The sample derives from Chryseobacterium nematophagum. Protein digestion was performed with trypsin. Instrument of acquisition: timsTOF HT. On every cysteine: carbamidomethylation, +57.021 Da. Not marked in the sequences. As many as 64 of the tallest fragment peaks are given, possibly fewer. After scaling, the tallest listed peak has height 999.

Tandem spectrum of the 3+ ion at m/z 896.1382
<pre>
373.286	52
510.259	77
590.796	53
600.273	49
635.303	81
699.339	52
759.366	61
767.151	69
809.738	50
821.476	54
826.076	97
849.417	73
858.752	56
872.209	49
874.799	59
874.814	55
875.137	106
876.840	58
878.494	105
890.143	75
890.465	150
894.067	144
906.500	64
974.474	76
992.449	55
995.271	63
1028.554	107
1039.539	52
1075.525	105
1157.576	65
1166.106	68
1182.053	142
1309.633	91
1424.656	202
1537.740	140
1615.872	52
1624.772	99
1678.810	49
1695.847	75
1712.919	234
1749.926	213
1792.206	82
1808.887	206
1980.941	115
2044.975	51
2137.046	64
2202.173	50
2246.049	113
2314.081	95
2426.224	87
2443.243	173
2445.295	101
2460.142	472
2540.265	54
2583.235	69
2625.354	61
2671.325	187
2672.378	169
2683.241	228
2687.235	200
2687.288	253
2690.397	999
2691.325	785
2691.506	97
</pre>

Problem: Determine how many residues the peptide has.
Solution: It contains 24 residues.

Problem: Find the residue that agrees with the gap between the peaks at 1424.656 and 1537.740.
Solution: Observed 113.084, residue mass 113.084, matched to leucine or isoleucine (L/I).

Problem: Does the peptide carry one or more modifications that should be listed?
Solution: Yes, report oxidation on M6.

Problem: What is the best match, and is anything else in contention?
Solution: NKNENM(+15.99)KVPHTDLSALGDGIYLLK
Chance of being right: 99%

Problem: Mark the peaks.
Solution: 373.286 -> y3 | 600.273 -> b5 | 821.476 -> y7 | 874.799 -> prec-CH4SO+++ | 875.137 -> prec-CH4SO+++ M+1 | 878.494 -> y8 | 890.143 -> prec-H2O+++ | 890.465 -> prec-NH3+++ | 906.500 -> y17++ | 974.474 -> b8 | 1157.576 -> b21++ | 1309.633 -> b11 | 1424.656 -> b12 | 1537.740 -> b13 | 1615.872 -> y15 | 1624.772 -> b14 | 1678.810 -> b15-NH3 | 1712.919 -> y16 | 1808.887 -> b16 | 1980.941 -> b18 | 2314.081 -> b21 | 2426.224 -> y22-H2O | 2540.265 -> b23

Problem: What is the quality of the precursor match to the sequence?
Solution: The error is +4.9 ppm relative to the theoretical m/z of 896.1338.

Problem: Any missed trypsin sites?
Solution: The peptide has 2, after K2 and K7.